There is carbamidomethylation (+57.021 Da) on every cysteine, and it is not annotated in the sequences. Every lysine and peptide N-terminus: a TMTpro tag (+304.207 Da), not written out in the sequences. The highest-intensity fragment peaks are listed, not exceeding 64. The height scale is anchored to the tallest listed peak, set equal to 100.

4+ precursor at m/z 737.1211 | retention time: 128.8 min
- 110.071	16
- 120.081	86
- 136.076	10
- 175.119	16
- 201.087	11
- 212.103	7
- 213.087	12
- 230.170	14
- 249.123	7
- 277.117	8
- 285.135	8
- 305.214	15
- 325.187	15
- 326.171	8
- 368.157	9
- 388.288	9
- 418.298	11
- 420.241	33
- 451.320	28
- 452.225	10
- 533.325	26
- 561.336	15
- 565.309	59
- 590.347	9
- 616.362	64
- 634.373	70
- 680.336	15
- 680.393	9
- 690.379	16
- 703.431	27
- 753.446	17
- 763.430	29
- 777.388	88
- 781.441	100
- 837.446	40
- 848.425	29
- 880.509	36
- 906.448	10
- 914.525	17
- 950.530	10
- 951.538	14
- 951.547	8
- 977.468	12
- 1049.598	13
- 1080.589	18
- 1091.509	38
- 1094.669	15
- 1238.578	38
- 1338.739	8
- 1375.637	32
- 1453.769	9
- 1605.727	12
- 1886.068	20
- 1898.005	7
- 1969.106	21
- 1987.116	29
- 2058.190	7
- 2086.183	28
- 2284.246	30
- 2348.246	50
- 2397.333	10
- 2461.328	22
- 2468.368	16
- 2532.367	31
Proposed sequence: DITFVAEFLTEHFNEAPDLYNR
Est. probability: 99%
PTMs: only the fixed ones; Elemental formula: C129[13C]7H198N30[15N]2O41; Precursor mass error: -0.5 ppm; Explained intensity: 62%; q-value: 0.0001; Taxon: Mus musculus; Precursor neutral mass: 2944.455 Da
Labelled peaks:
- 110.071	16 imm(H)
- 120.081	86 imm(F)
- 136.076	10 imm(Y)
- 175.119	16 y1
- 201.087	11 internal-AE
- 212.103	7 none
- 213.087	12 internal-PD
- 230.170	14 none
- 249.123	7 internal-TF
- 277.117	8 internal-EF
- 285.135	8 internal-HF
- 305.214	15 tag ion
- 325.187	15 none
- 326.171	8 internal-PDL
- 368.157	9 internal-TEH
- 388.288	9 none
- 418.298	11 none
- 420.241	33 b1
- 451.320	28 none
- 452.225	10 y3
- 533.325	26 b2
- 561.336	15 none
- 565.309	59 y4
- 590.347	9 none
- 616.362	64 b3-H2O
- 634.373	70 b3
- 680.336	15 y5
- 680.393	9 none
- 690.379	16 none
- 703.431	27 none
- 753.446	17 a4
- 763.430	29 b4-H2O
- 777.388	88 y6
- 781.441	100 b4
- 837.446	40 none
- 848.425	29 y7
- 880.509	36 b5
- 906.448	10 none
- 914.525	17 none
- 950.530	10 none
- 951.538	14 none
- 951.547	8 b6
- 977.468	12 y8
- 1049.598	13 none
- 1080.589	18 b7
- 1091.509	38 y9
- 1094.669	15 none
- 1238.578	38 y10
- 1338.739	8 none
- 1375.637	32 y11
- 1453.769	9 none
- 1605.727	12 y13
- 1886.068	20 none
- 1898.005	7 none
- 1969.106	21 none
- 1987.116	29 none
- 2058.190	7 none
- 2086.183	28 none
- 2284.246	30 none
- 2348.246	50 none
- 2397.333	10 none
- 2461.328	22 none
- 2468.368	16 none
- 2532.367	31 none

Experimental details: Source species: Mus musculus. Peptides were generated by digestion with trypsin. Spectra from Orbitrap Fusion Lumos.